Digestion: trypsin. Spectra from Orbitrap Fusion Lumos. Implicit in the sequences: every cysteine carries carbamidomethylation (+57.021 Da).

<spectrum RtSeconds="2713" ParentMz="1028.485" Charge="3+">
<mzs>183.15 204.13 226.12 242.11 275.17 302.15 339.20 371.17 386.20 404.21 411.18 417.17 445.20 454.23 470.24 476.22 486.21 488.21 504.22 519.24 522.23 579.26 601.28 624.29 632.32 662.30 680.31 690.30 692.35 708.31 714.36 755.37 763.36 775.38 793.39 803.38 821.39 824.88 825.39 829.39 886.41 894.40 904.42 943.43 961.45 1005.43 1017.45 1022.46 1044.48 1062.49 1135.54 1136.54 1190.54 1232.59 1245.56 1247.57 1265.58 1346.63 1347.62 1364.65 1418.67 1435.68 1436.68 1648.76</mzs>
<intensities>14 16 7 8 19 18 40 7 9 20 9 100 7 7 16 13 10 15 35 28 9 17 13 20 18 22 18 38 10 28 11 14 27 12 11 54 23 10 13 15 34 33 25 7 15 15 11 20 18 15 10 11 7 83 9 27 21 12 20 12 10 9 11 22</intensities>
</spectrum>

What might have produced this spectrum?
EPASHWITGTQGVAPGFDPLQMMIDEAGK (high)

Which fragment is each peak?
204.13 y2+; 226.12 internal APG; 275.17 y3+; 302.15 internal PGF; 339.20 internal PLQ; 386.20 y4-H2O+; 404.21 y4+; 411.18 internal SHW; 417.17 internal PGFD; 454.23 internal DPLQ; 470.24 internal PLQM; 504.22 b5-H2O+; 519.24 y5+; 522.23 b5+; 579.26 internal PASHW; 601.28 internal PLQMM; 624.29 b12-H2O++; 632.32 y6+; 680.31 a6+; 690.30 b6-H2O+; 692.35 internal PASHWI; 708.31 b6+; 714.36 internal PLQMMI; 763.36 y7+; 793.39 a7+; 803.38 b7-H2O+; 821.39 b7+; 824.88 y15++; 825.39 y15++ isotope; 894.40 y8+; 904.42 b8-H2O+; 961.45 b9-H2O+; 1005.43 y9-NH3+; 1022.46 y9+; 1044.48 y20-NH3++; 1062.49 b10-H2O+; 1135.54 y10+; 1136.54 y10+ isotope; 1190.54 b11-H2O+; 1232.59 y11+; 1247.57 b12-H2O+; 1265.58 b12+; 1346.63 b13-H2O+; 1347.62 y12+; 1364.65 b13+; 1435.68 b14+; 1436.68 b14+ isotope; 1648.76 y15+

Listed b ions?
b5, b6, b7, b12, b13 and b14.